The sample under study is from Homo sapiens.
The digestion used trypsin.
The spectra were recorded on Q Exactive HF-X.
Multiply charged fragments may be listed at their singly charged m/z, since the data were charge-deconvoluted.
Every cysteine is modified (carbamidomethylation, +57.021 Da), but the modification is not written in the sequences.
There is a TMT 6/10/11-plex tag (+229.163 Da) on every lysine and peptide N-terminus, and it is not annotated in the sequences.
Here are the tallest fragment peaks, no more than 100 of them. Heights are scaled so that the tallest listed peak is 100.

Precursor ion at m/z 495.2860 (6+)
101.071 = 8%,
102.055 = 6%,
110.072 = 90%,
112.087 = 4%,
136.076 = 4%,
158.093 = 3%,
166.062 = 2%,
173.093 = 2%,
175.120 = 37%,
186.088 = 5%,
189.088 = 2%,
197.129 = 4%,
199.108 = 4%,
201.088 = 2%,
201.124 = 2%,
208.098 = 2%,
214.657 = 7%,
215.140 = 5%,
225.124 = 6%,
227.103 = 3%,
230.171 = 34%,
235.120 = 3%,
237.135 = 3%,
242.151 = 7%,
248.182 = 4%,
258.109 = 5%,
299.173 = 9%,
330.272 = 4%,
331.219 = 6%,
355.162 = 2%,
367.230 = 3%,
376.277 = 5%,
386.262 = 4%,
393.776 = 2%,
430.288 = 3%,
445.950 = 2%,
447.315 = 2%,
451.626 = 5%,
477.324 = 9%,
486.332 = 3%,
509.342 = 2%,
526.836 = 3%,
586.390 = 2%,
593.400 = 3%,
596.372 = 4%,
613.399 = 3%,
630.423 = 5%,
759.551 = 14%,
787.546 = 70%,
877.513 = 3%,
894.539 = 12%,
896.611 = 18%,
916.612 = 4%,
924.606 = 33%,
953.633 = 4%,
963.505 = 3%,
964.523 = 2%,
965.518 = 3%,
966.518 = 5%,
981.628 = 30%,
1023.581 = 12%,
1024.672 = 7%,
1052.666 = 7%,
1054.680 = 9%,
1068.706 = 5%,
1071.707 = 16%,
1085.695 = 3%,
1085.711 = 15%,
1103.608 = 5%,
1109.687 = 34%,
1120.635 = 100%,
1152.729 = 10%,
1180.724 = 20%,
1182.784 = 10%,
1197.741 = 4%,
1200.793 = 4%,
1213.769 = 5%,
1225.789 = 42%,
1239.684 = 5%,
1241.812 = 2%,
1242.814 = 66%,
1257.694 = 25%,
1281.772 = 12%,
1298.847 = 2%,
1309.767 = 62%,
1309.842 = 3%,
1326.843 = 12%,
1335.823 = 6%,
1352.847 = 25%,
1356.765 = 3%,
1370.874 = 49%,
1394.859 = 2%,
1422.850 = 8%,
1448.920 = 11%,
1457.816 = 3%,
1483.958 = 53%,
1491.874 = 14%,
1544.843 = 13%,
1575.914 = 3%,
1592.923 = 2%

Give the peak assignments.
m/z 101.071: Q immonium
m/z 102.055: E immonium
m/z 110.072: H immonium
m/z 112.087: R-NH3 immonium
m/z 136.076: Y immonium
m/z 158.093: y1-NH3
m/z 173.093: int AE-CO
m/z 175.120: y1
m/z 186.088: int GAG
m/z 189.088: int ST
m/z 199.108: int PE-CO
m/z 201.088: int AE
m/z 201.124: int IS
m/z 227.103: int PE
m/z 230.171: tag ion
m/z 235.120: int HP
m/z 237.135: int VH
m/z 258.109: int EQ
m/z 331.219: b1
m/z 355.162: int PEQ
m/z 430.288: b2
m/z 526.836: b6²⁺
m/z 586.390: y3-NH3
m/z 759.551: a3
m/z 787.546: b3
m/z 877.513: y5-NH3
m/z 894.539: y5
m/z 896.611: a4
m/z 924.606: b4
m/z 953.633: a5
m/z 981.628: b5
m/z 1023.581: y6
m/z 1024.672: a6
m/z 1052.666: b6
m/z 1103.608: y7-NH3
m/z 1109.687: b7
m/z 1120.635: y7
m/z 1152.729: a8
m/z 1180.724: b8
m/z 1239.684: y8-H2O
m/z 1257.694: y8
m/z 1281.772: a9
m/z 1309.767: b9
m/z 1356.765: y9
m/z 1394.859: a10
m/z 1422.850: b10
m/z 1457.816: y10
m/z 1491.874: b11-H2O
m/z 1544.843: y11
m/z 1592.923: b12-H2O

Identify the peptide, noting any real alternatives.
TVKHGAGAEISTVHPEQYAKR (confidence 99%)